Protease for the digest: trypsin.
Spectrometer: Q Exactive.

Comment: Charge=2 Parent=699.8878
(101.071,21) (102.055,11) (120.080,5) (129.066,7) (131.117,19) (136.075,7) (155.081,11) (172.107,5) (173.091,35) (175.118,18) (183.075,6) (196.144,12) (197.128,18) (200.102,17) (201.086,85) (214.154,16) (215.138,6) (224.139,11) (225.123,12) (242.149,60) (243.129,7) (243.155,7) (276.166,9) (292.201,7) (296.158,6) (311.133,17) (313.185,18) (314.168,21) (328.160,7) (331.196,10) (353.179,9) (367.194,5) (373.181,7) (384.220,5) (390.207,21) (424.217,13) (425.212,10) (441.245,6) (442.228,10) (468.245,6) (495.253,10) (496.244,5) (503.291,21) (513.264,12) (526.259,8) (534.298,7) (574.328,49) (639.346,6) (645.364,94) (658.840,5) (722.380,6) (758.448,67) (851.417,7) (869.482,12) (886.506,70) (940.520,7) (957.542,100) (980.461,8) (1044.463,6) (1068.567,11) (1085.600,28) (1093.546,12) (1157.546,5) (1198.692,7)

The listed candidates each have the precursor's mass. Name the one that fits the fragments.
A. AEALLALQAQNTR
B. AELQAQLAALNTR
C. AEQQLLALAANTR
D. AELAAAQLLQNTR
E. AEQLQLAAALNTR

B
The matched b and y ions number 5 for A, 15 for B, 6 for C, 7 for D and 10 for E.

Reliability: confident, 99%
Ions assigned:
* 101.071 = Imm-Q
* 102.055 = Imm-E
* 172.107 = internal QA-CO
* 173.091 = a2
* 175.118 = y1
* 183.075 = b2-H2O
* 200.102 = internal QA
* 201.086 = b2
* 276.166 = y2
* 296.158 = b3-H2O
* 313.185 = internal LQA
* 314.168 = b3
* 328.160 = internal QAQ
* 373.181 = y3-NH3
* 384.220 = internal AQLA
* 390.207 = y3
* 424.217 = b4-H2O
* 441.245 = internal LQAQ
* 442.228 = b4
* 495.253 = b5-H2O
* 503.291 = y4
* 513.264 = b5
* 534.298 = y10-H2O++
* 574.328 = y5
* 645.364 = y6
* 758.448 = y7
* 869.482 = y8-NH3
* 886.506 = y8
* 940.520 = y9-NH3
* 957.542 = y9
* 1068.567 = y10-NH3
* 1085.600 = y10
* 1198.692 = y11
Looks chimeric with: QLLEEM(+15.99)LTSYR/2 at m/z 699.85, with b2 242.149, y3 425.212, y4 526.259, y5 639.346, y8 1044.463, y9 1157.546